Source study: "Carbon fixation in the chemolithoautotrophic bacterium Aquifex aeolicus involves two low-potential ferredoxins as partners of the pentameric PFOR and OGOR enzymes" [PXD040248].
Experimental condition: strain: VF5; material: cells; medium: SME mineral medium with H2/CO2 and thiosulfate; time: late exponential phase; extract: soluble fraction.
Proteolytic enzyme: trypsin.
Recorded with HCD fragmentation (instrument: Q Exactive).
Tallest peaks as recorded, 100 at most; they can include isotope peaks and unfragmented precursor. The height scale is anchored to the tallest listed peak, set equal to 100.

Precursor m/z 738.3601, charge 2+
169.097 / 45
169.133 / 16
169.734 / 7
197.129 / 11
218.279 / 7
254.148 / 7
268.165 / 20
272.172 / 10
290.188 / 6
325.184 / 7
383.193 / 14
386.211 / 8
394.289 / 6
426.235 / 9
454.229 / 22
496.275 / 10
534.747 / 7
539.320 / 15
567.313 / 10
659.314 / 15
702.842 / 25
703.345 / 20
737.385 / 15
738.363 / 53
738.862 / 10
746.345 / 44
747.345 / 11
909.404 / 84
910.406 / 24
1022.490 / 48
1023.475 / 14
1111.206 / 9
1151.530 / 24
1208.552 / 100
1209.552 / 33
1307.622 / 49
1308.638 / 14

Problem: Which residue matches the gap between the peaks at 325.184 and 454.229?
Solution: Spacing 129.045 -> glutamate (E), residue mass 129.043.

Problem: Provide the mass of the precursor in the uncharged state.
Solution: Using (m/z − 1.00728) × 2, the mass is 1474.706 Da.

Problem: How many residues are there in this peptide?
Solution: The peptide has 14 residues.

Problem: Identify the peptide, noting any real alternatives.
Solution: APVGEIYSSGENPR (very high, 99%)

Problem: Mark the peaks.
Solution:
b2 169.10
int(PV-CO) 169.13
int(PV) 197.13
int(PVG) 254.15
b3 268.17
y2 272.17
b4 325.18
int(PVGE) 383.19
y3 386.21
a5 426.24
b5 454.23
int(PVGEI) 496.28
a6 539.32
b6 567.31
y6 659.31
y13 2+ 702.84
y13 2+ isotope 703.35
prec 2+ 738.36
prec 2+ isotope 738.86
y7 746.35
y7 isotope 747.35
y8 909.40
y8 isotope 910.41
y9 1022.49
y10 1151.53
y11 1208.55
y11 isotope 1209.55
y12 1307.62

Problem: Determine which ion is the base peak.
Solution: Peak m/z 1208.552 -> y11: the last 11 residues (GEIYSSGENPR), charge 1+.

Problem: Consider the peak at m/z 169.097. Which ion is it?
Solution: mz=169.097; ion=b2; description=the first 2 residues (AP), charge 1+

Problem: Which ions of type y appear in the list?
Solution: y2, y3, y6, y7, y8, y9, y10, y11, y12 and y13.

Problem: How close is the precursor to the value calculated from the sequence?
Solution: The mass error is +0.3 ppm, as the calculated m/z is 738.3599.